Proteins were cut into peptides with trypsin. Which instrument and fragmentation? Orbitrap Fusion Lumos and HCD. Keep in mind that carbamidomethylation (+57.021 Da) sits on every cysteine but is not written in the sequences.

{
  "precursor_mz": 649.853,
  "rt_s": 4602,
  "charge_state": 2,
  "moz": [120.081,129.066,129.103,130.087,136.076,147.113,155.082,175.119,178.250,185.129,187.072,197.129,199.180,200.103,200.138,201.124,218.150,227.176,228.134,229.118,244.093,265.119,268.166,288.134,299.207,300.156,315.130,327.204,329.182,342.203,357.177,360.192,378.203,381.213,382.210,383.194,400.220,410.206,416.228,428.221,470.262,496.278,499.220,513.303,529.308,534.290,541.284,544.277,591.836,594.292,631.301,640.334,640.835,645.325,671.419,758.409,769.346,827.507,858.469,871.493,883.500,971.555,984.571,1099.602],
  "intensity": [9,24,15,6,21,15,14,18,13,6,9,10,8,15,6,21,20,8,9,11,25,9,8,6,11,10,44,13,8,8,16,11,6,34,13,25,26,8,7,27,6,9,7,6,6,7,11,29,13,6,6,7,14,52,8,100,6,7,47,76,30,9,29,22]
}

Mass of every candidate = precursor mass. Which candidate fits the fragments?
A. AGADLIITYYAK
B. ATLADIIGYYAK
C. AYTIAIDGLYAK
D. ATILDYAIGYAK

Candidate A: AGADLIITYYAK. b and y ions matched: 12 for A, 4 for B, 3 for C and 3 for D.

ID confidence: 0.99
Ion assignments: y1 147.11 | y2 218.15 | y3 381.21 | y4 544.28 | y5 645.33 | y6 758.41 | y7 871.49 | y8 984.57 | y9 1099.60 | b2 129.07 | b3 200.10 | b4 315.13 | y1-H2O 129.10 | y1-NH3 130.09 | y2-H2O 200.14 | y2-NH3 201.12 | b5-H2O 410.21 | AD internal 187.07 | LI-CO internal 199.18 | LI internal 227.18 | DL internal 229.12 | GAD internal 244.09 | TY internal 265.12 | ADL internal 300.16 | DLI internal 342.20 | GADL internal 357.18 | ITY-H2O internal 360.19 | ITY internal 378.20 | TYYA internal 499.22 | Imm-Y 136.08